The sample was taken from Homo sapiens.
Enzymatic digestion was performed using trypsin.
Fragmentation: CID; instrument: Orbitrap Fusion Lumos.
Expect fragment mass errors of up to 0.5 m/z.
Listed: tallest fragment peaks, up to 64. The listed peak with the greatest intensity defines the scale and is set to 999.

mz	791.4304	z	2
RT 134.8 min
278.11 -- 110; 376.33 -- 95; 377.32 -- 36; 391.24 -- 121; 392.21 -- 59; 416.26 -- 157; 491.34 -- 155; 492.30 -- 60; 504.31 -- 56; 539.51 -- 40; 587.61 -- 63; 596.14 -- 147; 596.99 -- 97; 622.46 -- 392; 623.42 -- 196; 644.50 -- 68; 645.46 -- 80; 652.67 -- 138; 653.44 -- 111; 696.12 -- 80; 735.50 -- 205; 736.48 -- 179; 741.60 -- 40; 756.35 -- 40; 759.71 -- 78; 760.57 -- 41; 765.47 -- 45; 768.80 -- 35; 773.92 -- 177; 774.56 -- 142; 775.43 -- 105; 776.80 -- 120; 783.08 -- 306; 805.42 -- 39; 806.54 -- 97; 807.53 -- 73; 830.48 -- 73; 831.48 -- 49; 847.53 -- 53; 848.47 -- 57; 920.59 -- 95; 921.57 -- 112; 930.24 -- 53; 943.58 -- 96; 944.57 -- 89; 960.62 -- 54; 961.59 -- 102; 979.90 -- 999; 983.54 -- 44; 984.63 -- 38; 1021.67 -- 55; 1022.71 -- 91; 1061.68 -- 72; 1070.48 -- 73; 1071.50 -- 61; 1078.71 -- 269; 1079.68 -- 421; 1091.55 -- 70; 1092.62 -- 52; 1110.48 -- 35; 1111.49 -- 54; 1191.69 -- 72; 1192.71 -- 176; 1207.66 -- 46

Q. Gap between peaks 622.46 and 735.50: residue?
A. The residue mass of leucine or isoleucine (L/I) is 113.08, which matches the gap of 113.04.

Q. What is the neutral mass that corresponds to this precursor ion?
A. 1580.846 Da, i.e. (m/z − 1.00728) × 2.

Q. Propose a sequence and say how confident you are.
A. YNILGTNAIMDK[+229.1629] (confident, 99%)

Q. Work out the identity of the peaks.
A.
278.11,b2
376.33,y1
391.24,b3
491.34,y2
492.30,y2 13C
504.31,b4
622.46,y3
623.42,y3 13C
644.50,b6-H2O
645.46,b6-NH3
735.50,y4
806.54,y5
830.48,b8-NH3
831.48,b8-NH3 13C
847.53,b8
920.59,y6
943.58,b9-NH3
960.62,b9
1021.67,y7
1061.68,y8-NH3
1078.71,y8
1091.55,b10
1092.62,b10 13C
1191.69,y9